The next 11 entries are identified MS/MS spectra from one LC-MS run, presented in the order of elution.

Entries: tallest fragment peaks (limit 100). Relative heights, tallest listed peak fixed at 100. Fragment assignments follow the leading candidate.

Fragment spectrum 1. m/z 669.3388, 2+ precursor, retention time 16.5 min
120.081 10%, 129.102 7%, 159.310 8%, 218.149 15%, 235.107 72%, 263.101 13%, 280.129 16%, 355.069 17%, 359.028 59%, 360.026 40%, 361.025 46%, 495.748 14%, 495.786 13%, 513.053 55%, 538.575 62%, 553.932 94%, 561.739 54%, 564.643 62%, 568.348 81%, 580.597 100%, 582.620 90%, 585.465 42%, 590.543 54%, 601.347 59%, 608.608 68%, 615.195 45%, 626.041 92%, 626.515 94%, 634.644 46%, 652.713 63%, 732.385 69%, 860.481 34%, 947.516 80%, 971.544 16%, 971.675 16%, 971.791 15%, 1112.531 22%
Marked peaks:
Imm-F 120.081
y1-H2O 129.102
y2 218.149
a2 235.107
b2 263.101
y7 732.385
y8 860.481
y9 947.516
Likeliest peptide: DFQSKSEALNAK
Assignment confidence: 90%
Modifications: none
Bond coverage: 5 of 11
Residues whose order the peaks leave open: D1-F2, S6-N10, A11-K12

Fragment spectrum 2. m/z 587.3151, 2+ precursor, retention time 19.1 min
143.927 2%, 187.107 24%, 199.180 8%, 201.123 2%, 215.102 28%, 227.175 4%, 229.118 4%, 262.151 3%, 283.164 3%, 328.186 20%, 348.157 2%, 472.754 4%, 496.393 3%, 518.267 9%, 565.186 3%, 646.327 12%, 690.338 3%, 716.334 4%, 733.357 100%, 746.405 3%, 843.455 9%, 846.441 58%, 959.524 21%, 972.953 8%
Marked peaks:
a2 187.107
internal LL-CO 199.180
internal LS 201.123
b2 215.102
internal LL 227.175
y2 262.151
b3 328.186
y4 518.267
y5 646.327
y6-NH3 716.334
y6 733.357
y7 846.441
y8 959.524
Likeliest peptide: DVLLSQQQSR
Assignment confidence: 99%
Modifications: none
Bond coverage: 6 of 9
Residues whose order the peaks leave open: D1-V2, S9-R10

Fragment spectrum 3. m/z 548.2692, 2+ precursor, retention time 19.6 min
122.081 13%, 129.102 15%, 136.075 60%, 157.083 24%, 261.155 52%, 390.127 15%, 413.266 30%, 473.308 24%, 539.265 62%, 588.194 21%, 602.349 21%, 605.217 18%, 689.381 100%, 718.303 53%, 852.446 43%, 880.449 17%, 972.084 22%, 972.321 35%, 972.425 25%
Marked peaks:
y1-H2O 129.102
Imm-Y 136.075
y2 261.155
b3-NH3 390.127
y4 473.308
p-H2O(2+) 539.265
y5 602.349
b5-H2O 605.217
y6 689.381
b6-H2O 718.303
y7 852.446
Likeliest peptide: QDYSELVNK
Assignment confidence: 99%
Modifications: none
Bond coverage: 5 of 8
Residues whose order the peaks leave open: Q1-D2, L6-V7, N8-K9

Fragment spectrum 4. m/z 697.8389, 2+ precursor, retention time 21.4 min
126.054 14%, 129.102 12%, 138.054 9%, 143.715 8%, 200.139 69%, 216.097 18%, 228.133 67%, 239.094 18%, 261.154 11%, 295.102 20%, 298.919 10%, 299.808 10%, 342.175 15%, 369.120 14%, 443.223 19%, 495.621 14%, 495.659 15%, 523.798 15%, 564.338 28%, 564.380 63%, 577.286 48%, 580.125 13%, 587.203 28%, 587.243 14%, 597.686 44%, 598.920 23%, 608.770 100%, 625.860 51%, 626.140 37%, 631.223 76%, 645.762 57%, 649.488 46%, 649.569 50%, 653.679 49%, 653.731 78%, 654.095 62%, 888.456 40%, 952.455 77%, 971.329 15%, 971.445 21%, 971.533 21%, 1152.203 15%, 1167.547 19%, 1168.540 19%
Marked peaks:
y1-H2O 129.102
a2 200.139
b2 228.133
y2 261.154
b3 342.175
b4 443.223
y8-CH4SO 888.456
y8 952.455
y10 1167.547
y10+i 1168.540
Likeliest peptide: NLNTPM(+15.99)NFSVNK
Assignment confidence: 90%
Modifications: oxidation on M6
Bond coverage: 4 of 11
Residues whose order the peaks leave open: N1-L2, P5-V10, N11-K12

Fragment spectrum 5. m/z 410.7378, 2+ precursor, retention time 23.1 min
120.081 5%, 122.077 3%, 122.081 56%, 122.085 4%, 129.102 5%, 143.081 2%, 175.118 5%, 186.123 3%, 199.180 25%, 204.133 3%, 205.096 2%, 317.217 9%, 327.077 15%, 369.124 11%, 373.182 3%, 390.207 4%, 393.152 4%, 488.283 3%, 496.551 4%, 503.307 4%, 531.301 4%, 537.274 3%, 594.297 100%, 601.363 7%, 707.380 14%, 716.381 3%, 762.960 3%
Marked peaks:
Imm-F 120.081
y1 175.118
a2 199.180
internal GF 205.096
y3-NH3 373.182
y3 390.207
y4 537.274
y5 594.297
y6 707.380
Likeliest peptide: LIGFSQR
Assignment confidence: 99%
Modifications: none
Bond coverage: 5 of 6
Residues whose order the peaks leave open: S5-Q6

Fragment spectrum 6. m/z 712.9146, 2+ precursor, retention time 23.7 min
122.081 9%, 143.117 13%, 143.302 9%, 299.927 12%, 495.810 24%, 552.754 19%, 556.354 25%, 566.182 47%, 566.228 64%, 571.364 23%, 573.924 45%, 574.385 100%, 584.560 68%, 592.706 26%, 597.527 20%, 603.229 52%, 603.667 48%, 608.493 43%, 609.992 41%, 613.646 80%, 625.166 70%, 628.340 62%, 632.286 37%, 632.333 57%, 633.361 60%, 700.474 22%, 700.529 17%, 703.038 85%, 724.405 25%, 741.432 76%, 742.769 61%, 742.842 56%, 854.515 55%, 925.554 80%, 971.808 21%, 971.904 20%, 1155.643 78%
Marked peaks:
a2 143.117
y5 556.354
y7-NH3 724.405
y7 741.432
y8 854.515
y9 925.554
y11 1155.643
Likeliest peptide: GLVTEALGQPVKGR
Assignment confidence: 90%
Modifications: none
Bond coverage: 5 of 13
Residues whose order the peaks leave open: G1-V3, T4-E5, G8-Q9, P10-R14

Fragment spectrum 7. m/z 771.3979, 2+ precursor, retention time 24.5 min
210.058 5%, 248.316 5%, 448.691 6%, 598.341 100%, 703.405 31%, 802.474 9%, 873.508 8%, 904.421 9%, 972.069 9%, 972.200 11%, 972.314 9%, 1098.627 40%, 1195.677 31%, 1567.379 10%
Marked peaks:
y12(2+) 598.341
y7 703.405
y8 802.474
y9 873.508
y11 1098.627
y12 1195.677
Likeliest peptide: DGSSPPQAVALASSVR
Assignment confidence: 90%
Modifications: none
Bond coverage: 5 of 15
Residues whose order the peaks leave open: D1-S4, P6-Q7, A10-R16

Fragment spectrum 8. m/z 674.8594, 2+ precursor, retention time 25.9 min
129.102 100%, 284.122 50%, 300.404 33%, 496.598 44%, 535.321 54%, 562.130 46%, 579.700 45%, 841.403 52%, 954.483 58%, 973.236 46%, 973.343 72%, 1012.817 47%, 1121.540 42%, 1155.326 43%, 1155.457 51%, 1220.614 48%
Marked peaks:
y1-H2O 129.102
y4 535.321
y10 1121.540
y11 1220.614
Likeliest peptide: KVDGDALDFIQK
Assignment confidence: 90%
Modifications: none
Bond coverage: 3 of 11
Residues whose order the peaks leave open: D3-D8, F9-K12

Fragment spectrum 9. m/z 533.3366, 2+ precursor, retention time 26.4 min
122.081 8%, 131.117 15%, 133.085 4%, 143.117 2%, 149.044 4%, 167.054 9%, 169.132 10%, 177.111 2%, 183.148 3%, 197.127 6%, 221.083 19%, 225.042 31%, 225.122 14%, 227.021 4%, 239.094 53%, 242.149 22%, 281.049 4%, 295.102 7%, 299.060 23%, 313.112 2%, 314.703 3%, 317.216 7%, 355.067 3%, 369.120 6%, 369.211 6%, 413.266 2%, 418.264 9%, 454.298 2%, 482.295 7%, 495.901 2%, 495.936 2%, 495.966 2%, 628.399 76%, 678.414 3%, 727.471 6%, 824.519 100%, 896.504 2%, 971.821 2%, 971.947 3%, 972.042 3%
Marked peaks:
internal PV-CO 169.132
internal PV 197.127
b2-NH3 225.122
b2 242.149
y6(2+) 314.703
y3 317.216
internal PITG 369.211
y4 418.264
internal PITGL 482.295
y6 628.399
y7 727.471
y8 824.519
Likeliest peptide: LQPVPITGLK
Assignment confidence: 99%
Modifications: none
Bond coverage: 5 of 9
Residues whose order the peaks leave open: L1-Q2, P5-I6, G8-K10

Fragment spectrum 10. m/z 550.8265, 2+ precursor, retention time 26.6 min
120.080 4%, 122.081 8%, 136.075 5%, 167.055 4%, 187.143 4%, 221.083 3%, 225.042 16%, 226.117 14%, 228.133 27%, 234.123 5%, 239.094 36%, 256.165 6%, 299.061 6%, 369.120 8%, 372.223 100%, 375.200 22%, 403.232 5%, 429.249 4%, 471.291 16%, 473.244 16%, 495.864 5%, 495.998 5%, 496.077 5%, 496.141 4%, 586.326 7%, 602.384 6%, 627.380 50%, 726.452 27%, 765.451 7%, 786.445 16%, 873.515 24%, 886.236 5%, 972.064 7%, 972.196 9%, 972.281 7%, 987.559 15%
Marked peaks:
Imm-F 120.080
internal PQ 226.117
b2 228.133
internal VGV 256.165
y3 372.223
b3 375.200
internal FVGV 403.232
y4 471.291
y6 627.380
y7 726.452
y8 873.515
y9 987.559
Likeliest peptide: INFVGVVPQK
Assignment confidence: 99%
Modifications: none
Bond coverage: 6 of 9
Residues whose order the peaks leave open: G5-V6, P8-K10

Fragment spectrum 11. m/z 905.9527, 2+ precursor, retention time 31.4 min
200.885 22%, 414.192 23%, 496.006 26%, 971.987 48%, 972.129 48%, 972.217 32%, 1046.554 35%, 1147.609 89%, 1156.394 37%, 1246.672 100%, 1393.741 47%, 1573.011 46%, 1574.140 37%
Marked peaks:
y9 1046.554
y10 1147.609
y11 1246.672
y12 1393.741
Likeliest peptide: SGDSAFVTDANTPFLIR
Assignment confidence: 90%
Modifications: none
Bond coverage: 4 of 16
Residues whose order the peaks leave open: S1-A5, D9-R17

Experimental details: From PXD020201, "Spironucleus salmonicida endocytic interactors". The material is from Spironucleus salmonicida. The study looks at the endocytic system of Giardia lamblia and related metamonads, including clathrin heavy chain (CHC) and light chain across lineages. For Spironucleus salmonicida, HA-tagged CHC interactors were identified by native (non-cross-linked) co-immunoprecipitation, with co-IPs from non-transgenic wild-type parasites as controls. Enzyme used for proteolysis: trypsin. The experiment used Orbitrap Fusion Lumos as its mass spectrometer.